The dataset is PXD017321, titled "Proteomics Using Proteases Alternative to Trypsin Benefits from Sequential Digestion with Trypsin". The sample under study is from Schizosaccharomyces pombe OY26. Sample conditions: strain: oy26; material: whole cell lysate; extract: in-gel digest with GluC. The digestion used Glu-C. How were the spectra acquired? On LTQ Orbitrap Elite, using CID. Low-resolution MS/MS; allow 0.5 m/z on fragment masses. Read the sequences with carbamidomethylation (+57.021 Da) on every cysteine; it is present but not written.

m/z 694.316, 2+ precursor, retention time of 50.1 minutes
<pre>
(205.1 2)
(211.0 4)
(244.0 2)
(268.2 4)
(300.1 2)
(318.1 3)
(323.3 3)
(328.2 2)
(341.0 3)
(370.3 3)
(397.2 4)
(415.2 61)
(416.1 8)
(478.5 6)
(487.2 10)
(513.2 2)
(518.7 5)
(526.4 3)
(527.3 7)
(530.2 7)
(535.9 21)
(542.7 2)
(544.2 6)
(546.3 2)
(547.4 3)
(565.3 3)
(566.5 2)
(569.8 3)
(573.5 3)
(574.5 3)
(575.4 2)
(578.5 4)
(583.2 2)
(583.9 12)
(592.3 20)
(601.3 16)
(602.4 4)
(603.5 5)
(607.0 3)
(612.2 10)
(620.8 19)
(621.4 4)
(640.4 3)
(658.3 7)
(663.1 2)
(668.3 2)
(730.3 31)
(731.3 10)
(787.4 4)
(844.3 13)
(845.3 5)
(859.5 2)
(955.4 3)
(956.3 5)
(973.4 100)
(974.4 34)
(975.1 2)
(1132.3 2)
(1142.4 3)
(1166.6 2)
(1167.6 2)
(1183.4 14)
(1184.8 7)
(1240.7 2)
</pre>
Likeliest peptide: RVNCAENEPLGE [99%]
PTMs: only the fixed ones | Formula: C55H90N18O22S | Calculated mass: 1386.6198 Da | Cleavages seen: 10 of 11 | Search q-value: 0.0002 | Protein's organism: Schizosaccharomyces pombe
Matched peaks:
- b8, 973.4
- y4, 415.2
- b8+i, 974.4
- b6, 730.3
- b9(2+), 535.9
- b10(2+), 592.3
- b11(2+), 620.8
- b5, 601.3
- b10, 1183.4
- b7, 844.3
- b8(2+), 487.2
- b11-NH3(2+) or b11-H2O(2+), 612.2
- b6+i, 731.3
- y4+i, 416.1
- y6, 658.3
- b4, 530.2
- y5, 544.2
- b7+i, 845.3
- b8-NH3, 956.3
- y4-H2O, 397.2
- b5+i, 602.4
- y7, 787.4
- b8-H2O, 955.4
- b3, 370.3
- y3, 318.1
- y3-H2O, 300.1
- y10, 1132.3
- b5-H2O, 583.2
- b4-NH3, 513.2
- y2, 205.1